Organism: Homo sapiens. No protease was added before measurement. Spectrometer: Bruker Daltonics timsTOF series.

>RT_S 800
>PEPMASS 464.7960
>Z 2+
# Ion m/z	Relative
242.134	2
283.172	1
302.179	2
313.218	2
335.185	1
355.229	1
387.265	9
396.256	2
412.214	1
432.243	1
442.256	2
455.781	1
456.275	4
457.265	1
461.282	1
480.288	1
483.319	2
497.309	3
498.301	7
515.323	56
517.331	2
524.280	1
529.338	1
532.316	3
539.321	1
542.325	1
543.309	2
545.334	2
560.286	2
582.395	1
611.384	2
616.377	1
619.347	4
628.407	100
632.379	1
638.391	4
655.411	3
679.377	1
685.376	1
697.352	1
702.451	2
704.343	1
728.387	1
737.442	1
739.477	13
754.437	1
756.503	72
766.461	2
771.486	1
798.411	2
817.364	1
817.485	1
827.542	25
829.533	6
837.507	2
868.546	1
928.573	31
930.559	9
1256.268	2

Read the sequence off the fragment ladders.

The neutral mass calculated from the precursor m/z 464.7960 and charge 2+ is 927.577 Da.

y series, C-terminal residue first, counted from water plus a proton (19.018):
y ion 387.265: +368.247 = a stretch that the mass alone does not identify
y ion 515.323: +128.058 = Q
y ion 628.407: +113.084 = L/I
y ion 756.503: +128.096 = K
y ion 827.542: +71.039 = A
Remainder from the last y ion to MH+: 101.04 = T

Reading from the N-terminal end, the b series starts at a proton (1.007):
b ion 542.325: +541.318 = a stretch that the mass alone does not identify
b ion 655.411: +113.086 = L/I
From the final b ion to the whole peptide (MH+ minus water): 255.16 = possibly R + V (order not shown)

From these steps alone: TAKLQL[gap 255.16]. Each L may be isoleucine.

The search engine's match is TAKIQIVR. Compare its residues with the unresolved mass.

255.16 = VR (calculated 255.170)
Its calculated mass is 927.587 Da, and the precursor gives 927.577.

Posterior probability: 99%
Fragment matches: 283.17 -> b3-H2O+, 313.22 -> internal AKI, 355.23 -> internal IQI, 387.27 -> y3+, 396.26 -> b4-H2O+, 455.78 -> p-H2O++, 456.28 -> p-NH3++, 483.32 -> internal KIQI, 497.31 -> y4-H2O+, 498.30 -> y4-NH3+, 515.32 -> y4+, 542.33 -> b5+, 611.38 -> y5-NH3+, 628.41 -> y5+, 638.39 -> b6-NH3+, 655.41 -> b6+, 737.44 -> b7-NH3+, 739.48 -> y6-NH3+, 756.50 -> y6+, 827.54 -> y7+, 928.57 -> p+